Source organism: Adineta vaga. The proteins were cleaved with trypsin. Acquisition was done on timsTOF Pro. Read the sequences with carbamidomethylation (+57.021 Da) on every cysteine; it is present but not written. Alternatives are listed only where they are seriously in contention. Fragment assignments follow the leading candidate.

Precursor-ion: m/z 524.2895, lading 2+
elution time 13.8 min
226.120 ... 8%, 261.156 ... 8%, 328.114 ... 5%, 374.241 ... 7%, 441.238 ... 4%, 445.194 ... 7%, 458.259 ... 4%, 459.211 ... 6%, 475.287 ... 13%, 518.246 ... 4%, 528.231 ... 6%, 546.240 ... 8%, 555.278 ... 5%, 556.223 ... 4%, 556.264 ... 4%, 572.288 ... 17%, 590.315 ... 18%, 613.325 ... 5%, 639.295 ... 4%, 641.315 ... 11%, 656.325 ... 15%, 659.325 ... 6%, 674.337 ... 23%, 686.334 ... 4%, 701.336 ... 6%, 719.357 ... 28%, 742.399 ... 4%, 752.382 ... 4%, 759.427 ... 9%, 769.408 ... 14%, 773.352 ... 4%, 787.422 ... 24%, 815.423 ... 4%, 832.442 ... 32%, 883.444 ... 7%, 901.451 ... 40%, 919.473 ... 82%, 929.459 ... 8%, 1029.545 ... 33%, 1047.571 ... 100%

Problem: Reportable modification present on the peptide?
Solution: No reportable modification.

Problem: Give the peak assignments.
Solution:
* 261.156 = y2
* 374.241 = y3
* 475.287 = y4
* 590.315 = y5
* 719.357 = y6
* 832.442 = y7
* 919.473 = y8
* 458.259 = b4
* 674.337 = b6
* 787.422 = b7
* 815.423 = y7-NH3
* 441.238 = b4-NH3
* 555.278 = b5-H2O
* 556.264 = b5-NH3
* 656.325 = b6-H2O
* 769.408 = b7-H2O
* 883.444 = b8-H2O
* 759.427 = a7
* 1047.571 = parent
* 445.194 = internal SLED
* 459.211 = internal LEDT

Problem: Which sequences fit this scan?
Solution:
* KSLEDTLNK, very strong

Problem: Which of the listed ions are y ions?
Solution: y2, y3, y4, y5, y6, y7 and y8.

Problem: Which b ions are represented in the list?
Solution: b4, b6 and b7.